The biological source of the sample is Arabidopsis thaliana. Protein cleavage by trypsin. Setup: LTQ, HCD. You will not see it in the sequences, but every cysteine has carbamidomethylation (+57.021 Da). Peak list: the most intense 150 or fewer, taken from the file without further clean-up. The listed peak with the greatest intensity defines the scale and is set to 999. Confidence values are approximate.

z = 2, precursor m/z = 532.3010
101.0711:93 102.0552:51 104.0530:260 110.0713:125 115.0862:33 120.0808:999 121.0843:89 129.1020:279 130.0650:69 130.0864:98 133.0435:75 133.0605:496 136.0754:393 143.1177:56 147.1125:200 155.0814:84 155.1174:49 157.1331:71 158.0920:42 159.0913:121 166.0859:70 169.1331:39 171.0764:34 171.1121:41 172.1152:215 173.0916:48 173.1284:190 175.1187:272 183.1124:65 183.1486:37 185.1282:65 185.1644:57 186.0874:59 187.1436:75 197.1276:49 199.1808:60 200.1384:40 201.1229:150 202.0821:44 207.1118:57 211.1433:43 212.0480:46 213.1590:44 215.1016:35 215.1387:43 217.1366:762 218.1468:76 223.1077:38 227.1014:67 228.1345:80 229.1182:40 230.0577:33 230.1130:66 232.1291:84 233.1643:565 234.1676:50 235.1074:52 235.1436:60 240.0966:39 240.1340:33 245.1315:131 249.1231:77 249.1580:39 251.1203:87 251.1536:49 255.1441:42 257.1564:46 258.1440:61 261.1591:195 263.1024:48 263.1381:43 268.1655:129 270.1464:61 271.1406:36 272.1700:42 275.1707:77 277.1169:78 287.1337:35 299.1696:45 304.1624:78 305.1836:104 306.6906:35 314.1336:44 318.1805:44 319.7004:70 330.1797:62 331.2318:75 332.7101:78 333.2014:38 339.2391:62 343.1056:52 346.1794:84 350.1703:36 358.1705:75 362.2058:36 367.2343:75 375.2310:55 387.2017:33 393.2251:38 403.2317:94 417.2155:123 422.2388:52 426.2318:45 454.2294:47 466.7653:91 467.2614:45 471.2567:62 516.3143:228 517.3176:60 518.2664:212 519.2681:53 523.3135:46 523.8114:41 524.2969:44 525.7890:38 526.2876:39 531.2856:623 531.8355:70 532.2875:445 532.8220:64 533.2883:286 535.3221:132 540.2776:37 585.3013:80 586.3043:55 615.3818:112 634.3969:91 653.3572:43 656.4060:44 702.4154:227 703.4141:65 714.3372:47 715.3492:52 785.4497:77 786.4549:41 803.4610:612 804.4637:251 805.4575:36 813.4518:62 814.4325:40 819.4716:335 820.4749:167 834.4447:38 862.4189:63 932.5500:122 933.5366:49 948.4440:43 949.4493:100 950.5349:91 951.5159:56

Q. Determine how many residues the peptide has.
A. It contains 10 residues.

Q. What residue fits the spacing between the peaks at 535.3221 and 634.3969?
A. For a gap of 99.0748, the match is valine (V), with residue mass 99.0684.

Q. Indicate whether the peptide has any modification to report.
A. The answer is no.

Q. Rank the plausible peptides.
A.
1. MLGQVGFLAK 99%

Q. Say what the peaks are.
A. 101.0711: Imm-Q | 104.0530: Imm-M | 120.0808: Imm-F | 121.0843: Imm-F+i | 129.1020: y1-H2O | 130.0864: y1-NH3 | 147.1125: y1 | 200.1384: y2-H2O | 201.1229: y2-NH3 | 217.1366: a2 | 218.1468: y2 | 245.1315: b2 | 268.1655: y5^2 | 299.1696: internal-LGQ | 304.1624: internal-VGF | 318.1805: internal-GFL | 331.2318: y3 | 535.3221: y5 | 634.3969: y6 | 715.3492: b7-H2O | 819.4716: y8 | 820.4749: y8+i | 932.5500: y9

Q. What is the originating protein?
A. Aspartokinase 1, chloroplastic (AK1, Q9LYU8), residues 410 to 419.